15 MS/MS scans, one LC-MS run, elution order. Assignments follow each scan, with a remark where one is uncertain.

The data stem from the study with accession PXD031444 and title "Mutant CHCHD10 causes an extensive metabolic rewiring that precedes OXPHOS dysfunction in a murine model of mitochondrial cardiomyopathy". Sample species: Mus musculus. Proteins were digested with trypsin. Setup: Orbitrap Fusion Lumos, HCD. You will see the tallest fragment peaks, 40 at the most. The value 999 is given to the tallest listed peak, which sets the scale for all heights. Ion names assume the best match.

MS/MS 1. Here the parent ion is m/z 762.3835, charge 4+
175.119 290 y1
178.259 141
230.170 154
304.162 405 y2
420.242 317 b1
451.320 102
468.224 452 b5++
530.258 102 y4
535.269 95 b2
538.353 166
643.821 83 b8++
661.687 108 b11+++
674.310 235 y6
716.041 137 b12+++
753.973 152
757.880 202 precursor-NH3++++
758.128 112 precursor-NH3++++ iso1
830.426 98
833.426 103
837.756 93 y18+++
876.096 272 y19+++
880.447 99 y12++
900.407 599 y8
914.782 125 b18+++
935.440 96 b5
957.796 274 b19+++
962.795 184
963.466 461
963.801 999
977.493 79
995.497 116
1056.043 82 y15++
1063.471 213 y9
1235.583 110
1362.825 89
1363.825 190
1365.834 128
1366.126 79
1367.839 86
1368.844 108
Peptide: [TMTpro]-DDREDITHTYK[TMTpro]YPEGSPEER picked at isotope +1
Chance of being right: 99%
Elemental formula: C119[13C]14H203N31[15N]4O46
Bond coverage: 10 of 19
Stretches of unproven order: R3-D5, I6-H8, T9-K11, P13-E14, G15-S16, P17-E18

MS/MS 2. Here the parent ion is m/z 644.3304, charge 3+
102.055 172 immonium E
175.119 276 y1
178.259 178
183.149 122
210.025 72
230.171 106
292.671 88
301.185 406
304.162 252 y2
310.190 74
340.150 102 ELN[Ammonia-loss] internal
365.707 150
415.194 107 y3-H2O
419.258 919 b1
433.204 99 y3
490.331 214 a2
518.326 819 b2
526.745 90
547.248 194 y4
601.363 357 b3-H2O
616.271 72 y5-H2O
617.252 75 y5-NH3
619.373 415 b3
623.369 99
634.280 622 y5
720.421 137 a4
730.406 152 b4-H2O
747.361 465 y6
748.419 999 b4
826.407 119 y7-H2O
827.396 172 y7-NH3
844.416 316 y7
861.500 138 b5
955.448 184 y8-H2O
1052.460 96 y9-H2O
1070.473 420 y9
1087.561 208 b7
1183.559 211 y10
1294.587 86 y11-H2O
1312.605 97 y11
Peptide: [TMTpro]-NVTELN[Ammonia-loss]EPLSNEER
Chance of being right: 75%

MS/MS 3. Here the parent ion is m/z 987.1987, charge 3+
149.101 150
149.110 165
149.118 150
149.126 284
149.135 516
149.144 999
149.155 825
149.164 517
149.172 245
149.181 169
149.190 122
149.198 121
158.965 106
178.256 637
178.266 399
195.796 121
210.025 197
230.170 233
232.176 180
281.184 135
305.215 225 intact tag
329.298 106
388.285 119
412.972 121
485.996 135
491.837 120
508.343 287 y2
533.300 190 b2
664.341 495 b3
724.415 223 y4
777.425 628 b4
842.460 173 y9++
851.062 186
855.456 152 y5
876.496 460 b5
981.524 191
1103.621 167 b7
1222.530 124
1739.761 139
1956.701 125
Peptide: [TMTpro]-NNMIVVQGDK[TMTpro]HQMMSEGK[TMTpro] picked at isotope +1
Chance of being right: 99%
Elemental formula: C107[13C]21H215N29[15N]6O37S3
Bond coverage: 9 of 17
Stretches of unproven order: N1-N2, V6-Q7, G8-D9, K10-M13, S15-E16, G17-K18

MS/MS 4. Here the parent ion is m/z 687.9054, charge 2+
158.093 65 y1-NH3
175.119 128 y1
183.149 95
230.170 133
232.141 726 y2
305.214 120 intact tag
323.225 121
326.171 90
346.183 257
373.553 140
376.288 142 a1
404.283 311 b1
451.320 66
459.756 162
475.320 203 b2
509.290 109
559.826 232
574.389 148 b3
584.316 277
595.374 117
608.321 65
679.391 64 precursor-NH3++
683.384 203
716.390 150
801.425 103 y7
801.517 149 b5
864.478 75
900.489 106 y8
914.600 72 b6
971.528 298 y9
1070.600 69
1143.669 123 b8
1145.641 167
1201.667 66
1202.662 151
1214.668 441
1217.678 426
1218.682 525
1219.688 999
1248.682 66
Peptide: [TMTpro]-VAVNILNN[Deamidated]GR
Chance of being right: 95%
Next best: [TMTpro]-VAVNILN[Deamidated]NGR, probability 5%
Elemental formula: C53[13C]7H104N16[15N]2O18
Bond coverage: 7 of 9
Stretches of unproven order: N4-I5, N7-N8

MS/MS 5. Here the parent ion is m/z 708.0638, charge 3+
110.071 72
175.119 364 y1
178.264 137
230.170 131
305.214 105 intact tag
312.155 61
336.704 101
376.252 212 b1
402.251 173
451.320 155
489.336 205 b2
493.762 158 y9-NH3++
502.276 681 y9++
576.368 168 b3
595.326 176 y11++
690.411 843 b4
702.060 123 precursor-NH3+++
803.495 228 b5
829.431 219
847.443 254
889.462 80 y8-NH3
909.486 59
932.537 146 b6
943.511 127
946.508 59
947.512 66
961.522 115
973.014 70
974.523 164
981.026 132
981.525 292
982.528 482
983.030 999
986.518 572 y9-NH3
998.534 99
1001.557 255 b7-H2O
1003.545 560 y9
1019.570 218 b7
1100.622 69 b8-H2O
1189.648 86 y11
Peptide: [TMTpro]-ALSNLESVPGGYNALRR picked at isotope +1
Chance of being right: 99%
Elemental formula: C86[13C]7H154N26[15N]2O28
Bond coverage: 9 of 16
Stretches of unproven order: P9-R16

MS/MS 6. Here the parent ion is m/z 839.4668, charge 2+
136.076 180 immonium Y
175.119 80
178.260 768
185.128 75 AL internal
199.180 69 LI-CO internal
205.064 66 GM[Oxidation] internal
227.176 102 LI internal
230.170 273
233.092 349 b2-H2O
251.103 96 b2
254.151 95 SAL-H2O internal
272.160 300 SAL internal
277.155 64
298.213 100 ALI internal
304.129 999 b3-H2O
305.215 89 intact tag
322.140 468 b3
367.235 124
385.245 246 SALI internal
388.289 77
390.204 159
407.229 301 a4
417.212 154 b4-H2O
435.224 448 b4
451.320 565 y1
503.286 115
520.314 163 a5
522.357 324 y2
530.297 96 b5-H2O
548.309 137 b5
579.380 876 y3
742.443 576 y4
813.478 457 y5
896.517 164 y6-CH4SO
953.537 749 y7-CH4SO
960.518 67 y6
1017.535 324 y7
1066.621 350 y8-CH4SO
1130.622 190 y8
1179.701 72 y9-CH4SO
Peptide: YSALIIGM[Oxidation]AYGAK[TMTpro]
Chance of being right: 99%
Elemental formula: C71[13C]7H125N15[15N]2O21S
Bond coverage: 11 of 12
Stretches of unproven order: Y1-S2

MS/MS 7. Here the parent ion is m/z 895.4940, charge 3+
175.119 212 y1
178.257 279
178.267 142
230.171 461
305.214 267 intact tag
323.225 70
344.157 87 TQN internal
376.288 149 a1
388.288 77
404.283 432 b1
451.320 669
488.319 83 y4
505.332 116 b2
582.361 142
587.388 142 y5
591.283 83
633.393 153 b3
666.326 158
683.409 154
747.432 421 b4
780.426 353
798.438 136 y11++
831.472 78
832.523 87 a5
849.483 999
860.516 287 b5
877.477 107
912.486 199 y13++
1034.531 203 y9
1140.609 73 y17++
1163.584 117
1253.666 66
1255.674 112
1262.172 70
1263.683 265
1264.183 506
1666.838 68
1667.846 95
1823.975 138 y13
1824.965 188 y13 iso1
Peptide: [TMTpro]-VTQNLPMK[TMTpro]EGC[Carbamidomethyl]TEVSLLR picked at isotope +1
Chance of being right: 90%
Elemental formula: C103[13C]14H201N27[15N]4O35S2
Bond coverage: 10 of 17
Stretches of unproven order: P6-M7, K8-E9, G10-E13, S15-L17

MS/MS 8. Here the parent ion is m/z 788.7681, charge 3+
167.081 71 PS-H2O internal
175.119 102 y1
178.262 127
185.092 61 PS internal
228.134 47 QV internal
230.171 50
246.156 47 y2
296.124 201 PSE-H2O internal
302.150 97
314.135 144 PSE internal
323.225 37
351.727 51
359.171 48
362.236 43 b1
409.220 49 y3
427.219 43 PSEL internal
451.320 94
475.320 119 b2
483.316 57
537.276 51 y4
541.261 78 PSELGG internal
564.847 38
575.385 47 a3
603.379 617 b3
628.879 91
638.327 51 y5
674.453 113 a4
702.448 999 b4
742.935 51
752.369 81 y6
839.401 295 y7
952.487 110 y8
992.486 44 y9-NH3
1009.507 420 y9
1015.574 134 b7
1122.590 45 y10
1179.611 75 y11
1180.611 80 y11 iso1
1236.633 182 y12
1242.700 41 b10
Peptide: [TMTpro]-GLQVPSELGGLGLSNTQYAR
Chance of being right: 99%
Elemental formula: C97[13C]7H171N27[15N]2O33
Bond coverage: 17 of 19
Cleavage: one end was not made by the enzyme
Stretches of unproven order: P5-E7

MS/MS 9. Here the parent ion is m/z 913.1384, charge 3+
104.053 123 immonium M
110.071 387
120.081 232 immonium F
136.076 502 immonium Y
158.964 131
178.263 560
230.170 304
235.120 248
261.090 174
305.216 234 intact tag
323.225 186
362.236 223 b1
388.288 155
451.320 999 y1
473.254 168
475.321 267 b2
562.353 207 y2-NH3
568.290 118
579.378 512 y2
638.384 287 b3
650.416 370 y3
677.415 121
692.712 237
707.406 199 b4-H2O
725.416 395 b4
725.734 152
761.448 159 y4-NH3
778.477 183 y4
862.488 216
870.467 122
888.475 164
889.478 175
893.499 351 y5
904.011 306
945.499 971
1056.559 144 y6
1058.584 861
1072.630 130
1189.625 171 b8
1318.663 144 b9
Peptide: [TMTpro]-GIYSFGLM[Oxidation]ETNFYDQAQK[TMTpro] picked at isotope +1
Chance of being right: 98%
Elemental formula: C112[13C]14H188N24[15N]4O37S
Bond coverage: 12 of 17
Stretches of unproven order: F5-M8, T10-F12

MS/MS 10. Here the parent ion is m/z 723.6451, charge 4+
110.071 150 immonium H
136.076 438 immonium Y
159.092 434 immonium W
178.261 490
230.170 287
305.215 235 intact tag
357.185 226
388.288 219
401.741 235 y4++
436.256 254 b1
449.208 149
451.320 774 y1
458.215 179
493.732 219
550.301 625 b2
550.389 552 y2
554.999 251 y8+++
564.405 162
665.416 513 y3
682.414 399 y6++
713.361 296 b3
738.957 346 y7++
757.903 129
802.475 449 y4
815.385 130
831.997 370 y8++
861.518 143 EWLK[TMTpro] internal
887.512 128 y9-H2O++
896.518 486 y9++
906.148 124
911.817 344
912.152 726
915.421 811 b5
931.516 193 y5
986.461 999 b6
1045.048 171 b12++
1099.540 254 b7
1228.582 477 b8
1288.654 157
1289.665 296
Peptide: [TMTpro]-MNYSDAIEWLK[TMTpro]EHDVK[TMTpro] picked at isotope +1
Chance of being right: 99%
Elemental formula: C112[13C]21H207N25[15N]6O37S
Bond coverage: 14 of 15
Stretches of unproven order: S4-D5

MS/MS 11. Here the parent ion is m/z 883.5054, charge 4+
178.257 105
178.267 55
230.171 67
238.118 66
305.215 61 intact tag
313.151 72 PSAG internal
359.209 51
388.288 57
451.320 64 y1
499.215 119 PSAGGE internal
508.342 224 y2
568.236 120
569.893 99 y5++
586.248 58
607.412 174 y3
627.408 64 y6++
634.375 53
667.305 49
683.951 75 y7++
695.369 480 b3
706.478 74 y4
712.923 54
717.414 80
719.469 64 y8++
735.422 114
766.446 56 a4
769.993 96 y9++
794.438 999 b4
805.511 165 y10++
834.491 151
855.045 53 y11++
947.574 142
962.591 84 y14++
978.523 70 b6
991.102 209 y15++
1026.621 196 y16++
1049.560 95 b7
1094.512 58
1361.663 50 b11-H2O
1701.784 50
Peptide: [TMTpro]-FQDVPSAGGESVAGGGTVATALDK[TMTpro]VVGK[TMTpro] picked at isotope +1
Chance of being right: 90%
Elemental formula: C137[13C]21H260N34[15N]6O49
Bond coverage: 18 of 27
Stretches of unproven order: F1-D3, P5-S6, G8-V12, G15-T17

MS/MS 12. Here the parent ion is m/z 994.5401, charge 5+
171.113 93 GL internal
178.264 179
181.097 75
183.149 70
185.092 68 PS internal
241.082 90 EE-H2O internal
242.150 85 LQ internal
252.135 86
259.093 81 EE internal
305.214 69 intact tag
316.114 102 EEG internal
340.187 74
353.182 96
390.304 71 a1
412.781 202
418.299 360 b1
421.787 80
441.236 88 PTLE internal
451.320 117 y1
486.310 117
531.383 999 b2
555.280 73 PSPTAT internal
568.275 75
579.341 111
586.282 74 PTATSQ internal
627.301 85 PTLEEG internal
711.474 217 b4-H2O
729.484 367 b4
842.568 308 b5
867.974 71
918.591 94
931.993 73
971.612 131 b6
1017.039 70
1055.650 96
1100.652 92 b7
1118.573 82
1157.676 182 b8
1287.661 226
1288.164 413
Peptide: [TMTpro]-IIPTLEEGLQLPSPTATSQLPLK[TMTpro]SDAVEC[Carbamidomethyl]LN[Deamidated]YQHYK[TMTpro] picked at isotope +1
Chance of being right: 45%
Next best: [TMTpro]-IIPTLEEGLQLPSPTATSQLPLK[TMTpro]SDAVEC[Carbamidomethyl]LNYQ[Deamidated]HYK[TMTpro] picked at isotope +1, probability 25%; [TMTpro]-IIPTLEEGLQLPSPTATSQLPLK[TMTpro]SDAVEC[Carbamidomethyl]LNYQHYK[TMTpro] picked at isotope +2, probability 10%; [TMTpro]-IIPTLEEGLQLPSPTATSQ[Deamidated]LPLK[TMTpro]SDAVEC[Carbamidomethyl]LNYQHYK[TMTpro] picked at isotope +1, probability 5%

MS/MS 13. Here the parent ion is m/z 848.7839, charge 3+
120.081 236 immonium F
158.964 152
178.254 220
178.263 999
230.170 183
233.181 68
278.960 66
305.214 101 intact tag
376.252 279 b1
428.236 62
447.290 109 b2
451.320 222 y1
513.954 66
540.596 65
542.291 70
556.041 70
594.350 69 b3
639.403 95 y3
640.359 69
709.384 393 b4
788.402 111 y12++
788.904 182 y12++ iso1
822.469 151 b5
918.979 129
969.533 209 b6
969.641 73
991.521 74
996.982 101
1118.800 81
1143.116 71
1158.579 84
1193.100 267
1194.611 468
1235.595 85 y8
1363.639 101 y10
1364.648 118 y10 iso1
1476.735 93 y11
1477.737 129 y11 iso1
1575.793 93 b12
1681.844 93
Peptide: [TMTpro]-AAFDIFVLGAEDGC[Carbamidomethyl]ISTK[TMTpro] with a sodium ion in place of a proton (+21.982 Da) (unlocalised)
Chance of being right: 90%

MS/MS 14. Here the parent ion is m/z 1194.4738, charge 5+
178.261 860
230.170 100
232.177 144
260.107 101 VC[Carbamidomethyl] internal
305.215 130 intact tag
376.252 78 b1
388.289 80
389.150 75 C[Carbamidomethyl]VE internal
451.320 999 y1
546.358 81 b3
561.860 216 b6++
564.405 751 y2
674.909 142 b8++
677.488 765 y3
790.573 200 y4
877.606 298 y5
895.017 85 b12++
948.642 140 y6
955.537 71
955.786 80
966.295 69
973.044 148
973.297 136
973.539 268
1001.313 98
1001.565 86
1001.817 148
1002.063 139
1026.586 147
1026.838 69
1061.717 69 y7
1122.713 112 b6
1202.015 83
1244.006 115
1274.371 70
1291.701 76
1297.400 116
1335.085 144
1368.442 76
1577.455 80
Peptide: [TMTpro]-AGISGK[TMTpro]PEPTIEWYK[TMTpro]DDK[TMTpro]ELQTNALVC[Carbamidomethyl]VENSTDLASILIK[TMTpro] picked at isotope +1
Chance of being right: 80%

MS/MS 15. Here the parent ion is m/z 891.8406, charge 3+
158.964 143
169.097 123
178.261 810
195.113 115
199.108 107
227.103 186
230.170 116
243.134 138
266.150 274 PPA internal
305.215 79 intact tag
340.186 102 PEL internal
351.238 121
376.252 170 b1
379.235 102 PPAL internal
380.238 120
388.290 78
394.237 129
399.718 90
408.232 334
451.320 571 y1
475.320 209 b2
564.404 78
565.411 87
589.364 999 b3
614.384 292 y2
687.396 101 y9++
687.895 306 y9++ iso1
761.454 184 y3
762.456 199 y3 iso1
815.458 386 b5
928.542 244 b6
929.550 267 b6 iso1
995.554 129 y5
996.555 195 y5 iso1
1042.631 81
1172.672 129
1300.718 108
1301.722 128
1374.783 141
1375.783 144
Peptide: [TMTpro]-AVNPELLEEPPALSFFYK[TMTpro] picked at isotope +1
Chance of being right: 90%
Elemental formula: C115[13C]14H196N22[15N]4O34
Bond coverage: 10 of 17
Stretches of unproven order: P4-E5, L7-E9, P10-L13, S14-F15